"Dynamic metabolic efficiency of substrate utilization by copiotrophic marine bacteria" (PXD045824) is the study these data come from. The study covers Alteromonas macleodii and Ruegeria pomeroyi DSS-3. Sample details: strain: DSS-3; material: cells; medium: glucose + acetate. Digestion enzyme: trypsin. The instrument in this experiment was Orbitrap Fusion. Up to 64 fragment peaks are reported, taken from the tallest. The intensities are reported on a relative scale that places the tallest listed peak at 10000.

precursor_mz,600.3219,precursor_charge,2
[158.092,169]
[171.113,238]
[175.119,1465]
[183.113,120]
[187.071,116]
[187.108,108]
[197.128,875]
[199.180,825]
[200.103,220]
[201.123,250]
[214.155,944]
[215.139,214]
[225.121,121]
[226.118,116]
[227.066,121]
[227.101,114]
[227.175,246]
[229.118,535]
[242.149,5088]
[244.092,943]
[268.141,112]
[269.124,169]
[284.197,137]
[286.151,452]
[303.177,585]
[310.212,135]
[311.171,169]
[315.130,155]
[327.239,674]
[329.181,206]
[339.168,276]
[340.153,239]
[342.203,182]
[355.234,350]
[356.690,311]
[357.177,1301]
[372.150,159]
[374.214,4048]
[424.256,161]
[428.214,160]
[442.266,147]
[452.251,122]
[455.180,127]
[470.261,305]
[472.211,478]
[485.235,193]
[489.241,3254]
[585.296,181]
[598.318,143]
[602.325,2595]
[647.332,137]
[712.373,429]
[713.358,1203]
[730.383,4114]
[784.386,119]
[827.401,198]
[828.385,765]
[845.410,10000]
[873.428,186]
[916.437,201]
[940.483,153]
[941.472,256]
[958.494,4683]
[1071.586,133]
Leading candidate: AGIIDQIDAQR
Confidence in the match: 0.99
Bond coverage: 9 of 10
Organism: Ruegeria pomeroyi
Measured neutral mass: 1198.629 Da
Residues whose order the peaks leave open: A1-G2
Peaks accounted for:
mz,ion
158.092,y1-NH3
171.113,internal GI
175.119,y1
187.071,internal DA
199.180,internal II-CO
200.103,internal AQ
201.123,internal ID-CO
214.155,a3
227.175,internal II
229.118,internal ID
242.149,b3
244.092,internal DQ
284.197,internal GII
286.151,y2-NH3
303.177,y2
315.130,internal DAQ
327.239,a4
342.203,internal IID
355.234,b4
356.690,y6-H2O^2
357.177,internal IDQ
374.214,y3
428.214,internal QIDA
442.266,a5
452.251,b5-H2O
470.261,b5
472.211,y4-NH3
489.241,y4
585.296,y5-NH3
598.318,b6
602.325,y5
712.373,y6-H2O
713.358,y6-NH3
730.383,y6
827.401,y7-H2O
828.385,y7-NH3
845.410,y7
940.483,y8-H2O
941.472,y8-NH3
958.494,y8
1071.586,y9